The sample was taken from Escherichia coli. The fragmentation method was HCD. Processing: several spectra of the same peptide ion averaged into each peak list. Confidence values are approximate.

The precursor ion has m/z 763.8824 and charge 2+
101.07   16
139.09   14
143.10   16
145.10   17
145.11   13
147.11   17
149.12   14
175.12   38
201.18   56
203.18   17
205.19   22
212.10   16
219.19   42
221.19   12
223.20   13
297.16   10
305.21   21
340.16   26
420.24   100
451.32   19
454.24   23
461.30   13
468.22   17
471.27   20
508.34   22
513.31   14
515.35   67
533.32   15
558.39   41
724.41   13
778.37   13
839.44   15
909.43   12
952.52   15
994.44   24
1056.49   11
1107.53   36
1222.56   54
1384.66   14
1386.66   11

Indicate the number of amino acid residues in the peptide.
10 residues long.

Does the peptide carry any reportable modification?
Yes. Modification list: an iTRAQ 8-plex tag on the N-terminus and carbamidomethylation on C5.

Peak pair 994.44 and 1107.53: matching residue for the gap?
Difference 113.09, in line with leucine or isoleucine (L/I) (residue mass 113.08).

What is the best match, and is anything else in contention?
1. (itraq8)-DISEC(cam)FPAQR | 99%

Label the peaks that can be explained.
101.07	immonium Q
175.12	y1
297.16	internal PAQ
305.21	whole tag
420.24	b1
454.24	y4-NH3
471.27	y4
533.32	b2
778.37	y6
909.43	b5
994.44	y8
1056.49	b6
1107.53	y9